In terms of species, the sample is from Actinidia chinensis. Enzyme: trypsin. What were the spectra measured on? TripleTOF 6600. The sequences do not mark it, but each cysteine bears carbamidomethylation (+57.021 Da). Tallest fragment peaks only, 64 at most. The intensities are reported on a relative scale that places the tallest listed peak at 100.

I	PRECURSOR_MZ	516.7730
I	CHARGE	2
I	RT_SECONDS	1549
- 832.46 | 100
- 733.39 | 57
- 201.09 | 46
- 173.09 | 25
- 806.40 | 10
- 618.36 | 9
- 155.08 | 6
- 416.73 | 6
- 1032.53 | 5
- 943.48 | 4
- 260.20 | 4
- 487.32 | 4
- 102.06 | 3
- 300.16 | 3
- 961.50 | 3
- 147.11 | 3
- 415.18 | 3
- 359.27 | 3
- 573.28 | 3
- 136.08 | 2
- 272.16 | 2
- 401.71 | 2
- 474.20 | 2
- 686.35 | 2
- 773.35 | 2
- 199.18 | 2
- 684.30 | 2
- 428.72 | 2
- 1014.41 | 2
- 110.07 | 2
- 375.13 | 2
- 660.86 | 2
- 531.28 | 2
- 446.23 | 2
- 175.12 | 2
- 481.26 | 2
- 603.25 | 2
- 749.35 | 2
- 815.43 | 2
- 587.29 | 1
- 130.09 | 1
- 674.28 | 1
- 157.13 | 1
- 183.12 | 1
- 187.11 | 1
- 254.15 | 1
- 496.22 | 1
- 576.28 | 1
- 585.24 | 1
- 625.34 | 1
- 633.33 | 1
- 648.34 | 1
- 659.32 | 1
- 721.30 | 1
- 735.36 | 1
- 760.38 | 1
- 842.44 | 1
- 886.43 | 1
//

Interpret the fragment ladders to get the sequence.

The precursor ion at m/z 516.7730 carries charge 2+, so its neutral mass is 1031.531 Da.

Beginning at water plus a proton (19.018), read the y ions from the C-terminus:
y1 147.11: +128.09 = K
y2 260.20: +113.09 = L/I
y3 359.27: +99.07 = V
y4 487.32: +128.05 = Q
y5 618.36: +131.04 = M
y6 733.39: +115.03 = D
y7 832.46: +99.07 = V
y8 961.50: +129.04 = E
The gap from the last y ion to the whole peptide (MH+) is 71.04, which corresponds to A

From a start of one proton (1.007), the b ions read from the N-terminal end:
b2 201.09: +200.08 = possibly A + E (order not shown)
b3 300.16: +99.07 = V
b4 415.18: +115.02 = D
b6 674.28: +259.10 = possibly C(+57.02) + V, or M + Q (order not shown)
b7 773.35: +99.07 = V
b8 886.43: +113.08 = L/I
Delta mass, final b ion to full peptide (MH+ minus water): 128.10 = K

With a calculated mass of 1031.532 Da, AEVDMQVIK is the matched peptide. Caveat: nothing in these steps tells L from I.

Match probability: 0.99
Labelled peaks: 102.06: imm(E), 130.09: y1-NH3+, 147.11: y1+, 173.09: a2+, 201.09: b2+, 260.20: y2+, 272.16: a3+, 300.16: b3+, 359.27: y3+, 375.13: DMQ internal, 415.18: b4+, 416.73: y7++, 474.20: VDMQ internal, 481.26: y8++, 487.32: y4+, 618.36: y5+, 674.28: b6+, 733.39: y6+, 773.35: b7+, 815.43: y7-NH3+, 832.46: y7+, 886.43: b8+, 943.48: y8-H2O+, 961.50: y8+